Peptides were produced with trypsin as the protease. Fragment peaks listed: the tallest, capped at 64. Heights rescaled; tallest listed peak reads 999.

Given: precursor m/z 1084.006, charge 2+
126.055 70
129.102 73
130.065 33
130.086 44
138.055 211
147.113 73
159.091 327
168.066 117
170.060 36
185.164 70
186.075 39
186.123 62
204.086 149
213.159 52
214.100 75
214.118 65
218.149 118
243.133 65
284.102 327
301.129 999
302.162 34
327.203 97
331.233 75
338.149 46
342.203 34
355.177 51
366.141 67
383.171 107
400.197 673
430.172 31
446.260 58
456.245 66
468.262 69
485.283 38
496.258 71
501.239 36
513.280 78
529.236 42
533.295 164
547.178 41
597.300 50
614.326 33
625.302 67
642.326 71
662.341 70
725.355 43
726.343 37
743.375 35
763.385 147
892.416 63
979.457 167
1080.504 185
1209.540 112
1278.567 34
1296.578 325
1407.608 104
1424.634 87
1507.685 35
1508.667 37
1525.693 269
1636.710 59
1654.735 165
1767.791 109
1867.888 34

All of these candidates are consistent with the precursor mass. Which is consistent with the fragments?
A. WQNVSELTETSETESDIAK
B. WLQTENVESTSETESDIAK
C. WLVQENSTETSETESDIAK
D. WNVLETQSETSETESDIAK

Answer: D
Matched b and y ions per candidate: 11 for A, 11 for B, 11 for C and 21 for D.

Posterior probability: 99%
Fragment ions:
* 129.10 = y1-18
* 130.09 = y1-17
* 147.11 = y1
* 159.09 = W immonium
* 185.16 = internal VL-28
* 186.12 = internal NV-28
* 213.16 = internal VL
* 214.12 = internal NV
* 218.15 = y2
* 243.13 = internal LE
* 284.10 = b2-17
* 301.13 = b2
* 327.20 = internal NVL
* 331.23 = y3
* 342.20 = internal VLE
* 383.17 = b3-17
* 400.20 = b3
* 446.26 = y4
* 456.25 = internal NVLE
* 485.28 = a4
* 496.26 = b4-17
* 513.28 = b4
* 533.30 = y5
* 614.33 = a5
* 625.30 = b5-17
* 642.33 = b5
* 662.34 = y6
* 725.36 = b6-18
* 726.34 = b6-17
* 743.38 = b6
* 763.39 = y7
* 892.42 = y8
* 979.46 = y9
* 1080.50 = y10
* 1209.54 = y11
* 1278.57 = y12-18
* 1296.58 = y12
* 1407.61 = y13-17
* 1424.63 = y13
* 1507.69 = y14-18
* 1508.67 = y14-17
* 1525.69 = y14
* 1636.71 = y15-18
* 1654.74 = y15
* 1767.79 = y16